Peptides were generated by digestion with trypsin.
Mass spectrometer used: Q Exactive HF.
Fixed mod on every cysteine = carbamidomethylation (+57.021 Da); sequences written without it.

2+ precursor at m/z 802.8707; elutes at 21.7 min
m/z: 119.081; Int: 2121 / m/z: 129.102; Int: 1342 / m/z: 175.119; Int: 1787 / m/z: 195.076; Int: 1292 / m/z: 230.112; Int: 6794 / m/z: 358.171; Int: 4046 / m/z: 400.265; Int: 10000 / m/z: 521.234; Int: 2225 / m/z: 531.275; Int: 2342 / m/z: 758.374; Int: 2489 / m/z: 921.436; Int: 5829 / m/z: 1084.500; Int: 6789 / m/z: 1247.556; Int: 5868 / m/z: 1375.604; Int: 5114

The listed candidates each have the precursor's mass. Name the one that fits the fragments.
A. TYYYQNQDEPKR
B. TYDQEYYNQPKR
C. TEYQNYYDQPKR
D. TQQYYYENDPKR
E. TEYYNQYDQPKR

(D)
Counting the matched b and y ions gives 2 for A, 2 for B, 2 for C, 10 for D and 2 for E.

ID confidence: confident, 99%
Labelled peaks:
  175.12 y1
  230.11 b2
  358.17 b3
  400.27 y3
  521.23 b4
  758.37 y6
  921.44 y7
  1084.50 y8
  1247.56 y9
  1375.60 y10